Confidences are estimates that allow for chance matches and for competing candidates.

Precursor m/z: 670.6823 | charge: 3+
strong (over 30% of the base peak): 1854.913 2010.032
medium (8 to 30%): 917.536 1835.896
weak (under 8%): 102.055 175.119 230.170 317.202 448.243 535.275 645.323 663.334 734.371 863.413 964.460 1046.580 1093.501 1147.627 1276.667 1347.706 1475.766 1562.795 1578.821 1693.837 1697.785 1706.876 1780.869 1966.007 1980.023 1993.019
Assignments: 102.06 -> E immonium; 175.12 -> y1; 230.17 -> whole tag; 317.20 -> b1; 448.24 -> b2; 535.28 -> b3; 645.32 -> b4-H2O; 663.33 -> b4; 734.37 -> b5; 863.41 -> b6; 917.54 -> y6; 964.46 -> b7; 1046.58 -> y7; 1093.50 -> b8; 1147.63 -> y8; 1276.67 -> y9; 1347.71 -> y10; 1475.77 -> y11; 1562.80 -> y12; 1578.82 -> b11; 1693.84 -> y13; 1706.88 -> b12; 2010.03 -> precursor
What it could be:
  [TMT6plex]-SMSQAETEGAK[TMT6plex]QER - firm
Chemical formula: C76[13C]8H142N22[15N]2O30S | Matched intensity: 71% | Bonds covered: 11 of 13 | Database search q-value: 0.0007 | Protein: GRIP and coiled-coil domain-containing protein 2 (GCC2, Q8IWJ2) | Species: Homo sapiens | Order not fixed by the main ion series: G9-K11

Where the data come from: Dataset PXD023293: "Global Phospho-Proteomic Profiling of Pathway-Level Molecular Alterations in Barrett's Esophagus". Derived from Homo sapiens. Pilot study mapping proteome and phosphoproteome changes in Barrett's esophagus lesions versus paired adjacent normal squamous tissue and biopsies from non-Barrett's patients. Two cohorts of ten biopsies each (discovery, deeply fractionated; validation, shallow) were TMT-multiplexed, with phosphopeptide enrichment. Experimental condition: material: esophageal biopsy; multiplexed: Barrett's esophagus, paired adjacent normal and non-Barrett's control biopsies. The proteins were cleaved with trypsin. Instrument used: Q Exactive HF-X. Fragment m/z values are singly charged equivalents where a charge could be assigned, and as recorded otherwise.